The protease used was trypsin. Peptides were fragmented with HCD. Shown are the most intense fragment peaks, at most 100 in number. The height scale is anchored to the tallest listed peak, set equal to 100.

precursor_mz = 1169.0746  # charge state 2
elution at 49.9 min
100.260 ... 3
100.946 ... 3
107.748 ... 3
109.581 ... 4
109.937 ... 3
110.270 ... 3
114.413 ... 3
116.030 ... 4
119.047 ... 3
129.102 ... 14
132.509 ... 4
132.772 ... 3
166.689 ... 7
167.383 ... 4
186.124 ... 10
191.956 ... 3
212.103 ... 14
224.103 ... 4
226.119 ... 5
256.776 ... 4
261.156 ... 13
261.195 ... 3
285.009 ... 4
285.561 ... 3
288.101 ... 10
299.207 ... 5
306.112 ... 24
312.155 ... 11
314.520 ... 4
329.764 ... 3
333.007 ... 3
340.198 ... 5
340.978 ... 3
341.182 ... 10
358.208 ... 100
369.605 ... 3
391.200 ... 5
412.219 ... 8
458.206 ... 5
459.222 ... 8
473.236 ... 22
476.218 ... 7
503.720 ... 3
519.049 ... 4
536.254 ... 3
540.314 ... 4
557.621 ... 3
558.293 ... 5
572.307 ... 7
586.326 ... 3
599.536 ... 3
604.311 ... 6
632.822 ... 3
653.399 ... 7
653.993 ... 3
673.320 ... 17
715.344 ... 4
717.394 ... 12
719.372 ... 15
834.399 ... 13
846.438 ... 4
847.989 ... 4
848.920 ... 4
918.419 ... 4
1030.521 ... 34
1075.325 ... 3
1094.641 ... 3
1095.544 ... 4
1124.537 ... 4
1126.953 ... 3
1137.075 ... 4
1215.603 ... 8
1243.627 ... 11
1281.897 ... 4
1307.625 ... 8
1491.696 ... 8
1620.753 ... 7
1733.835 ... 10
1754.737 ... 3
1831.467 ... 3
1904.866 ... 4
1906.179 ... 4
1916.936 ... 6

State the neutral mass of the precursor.
2336.135 Da [(m/z − 1.00728) × 2].

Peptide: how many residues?
It contains 21 residues.

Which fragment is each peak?
y2	261.156
y3	358.208
y4	473.236
y5	572.307
y6	719.372
y7	834.399
y9	1030.521
y11	1215.603
y14	1620.753
y15	1733.835
b3	306.112
b5	476.218
b6	604.311
b7	717.394
b8	846.438
b12	1307.625
y1-H2O	129.102
y3-H2O	340.198
y3-NH3	341.182
b3-H2O	288.101
b5-CH4SO	412.219
b5-H2O	458.206
b6-CH4SO	540.314
b7-CH4SO	653.399
b12-CH4SO	1243.627
precursor-CH4SO++	1137.075
internal-GK	186.124
internal-PN	212.103
internal-QP	226.119
internal-LGK	299.207
internal-PVD	312.155
internal-PVDF	459.222
internal-PVDFV	558.293
internal-PVDFVD	673.320

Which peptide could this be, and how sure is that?
GTM[Oxidation]LGKIEFEGQPVDFVDPNK
Estimated probability: 99%

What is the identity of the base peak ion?
m/z 358.208 = y3; the last 3 residues (PNK), charge 1+.

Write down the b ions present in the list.
b3, b5, b6, b7, b8 and b12.

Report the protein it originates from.
Carbamoyl-phosphate synthase [ammonia], mitochondrial (CPS1, P31327), residues 177 to 197.